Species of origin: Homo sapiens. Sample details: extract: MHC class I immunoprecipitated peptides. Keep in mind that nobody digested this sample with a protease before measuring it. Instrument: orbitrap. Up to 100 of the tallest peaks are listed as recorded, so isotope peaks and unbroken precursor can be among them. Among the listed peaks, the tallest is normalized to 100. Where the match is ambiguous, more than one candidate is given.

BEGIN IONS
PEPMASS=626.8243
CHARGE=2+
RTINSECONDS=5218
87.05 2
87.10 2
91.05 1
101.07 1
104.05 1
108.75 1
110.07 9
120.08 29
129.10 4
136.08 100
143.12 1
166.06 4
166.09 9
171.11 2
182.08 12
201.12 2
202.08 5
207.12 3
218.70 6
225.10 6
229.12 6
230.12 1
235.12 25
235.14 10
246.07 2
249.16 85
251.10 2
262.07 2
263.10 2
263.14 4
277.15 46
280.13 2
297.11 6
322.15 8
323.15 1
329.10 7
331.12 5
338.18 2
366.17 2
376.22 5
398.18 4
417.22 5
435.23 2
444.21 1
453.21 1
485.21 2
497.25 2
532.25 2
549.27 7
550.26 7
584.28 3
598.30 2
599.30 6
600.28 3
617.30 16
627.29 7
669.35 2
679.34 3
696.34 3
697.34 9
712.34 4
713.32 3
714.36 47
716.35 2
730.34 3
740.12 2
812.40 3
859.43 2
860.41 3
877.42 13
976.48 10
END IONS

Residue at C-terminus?
The residue is phenylalanine (F).

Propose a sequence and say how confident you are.
1. LYVYPHSLNF | almost certain

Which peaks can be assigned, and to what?
166.09 y1, 280.13 y2, 617.30 y5, 714.36 y6, 877.42 y7, 976.48 y8, 277.15 b2, 376.22 b3, 263.10 y2-NH3, 599.30 y5-H2O, 600.28 y5-NH3, 696.34 y6-H2O, 697.34 y6-NH3, 249.16 a2, 201.12 internal-SL, 207.12 internal-PH-CO, 225.10 internal-HS, 235.12 internal-PH, 235.14 internal-YV-CO, 263.14 internal-YV, 322.15 internal-PHS, 338.18 internal-HSL, 398.18 internal-YPH, 435.23 internal-PHSL, 485.21 internal-YPHS, 497.25 internal-VYPH, 87.05 immonium N, 110.07 immonium H, 120.08 immonium F, 136.08 immonium Y, 323.15 internal-PHS M+1

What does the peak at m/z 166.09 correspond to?
Ion: y1. m/z: 166.09. Corresponds to the last residue (F), charge 1+.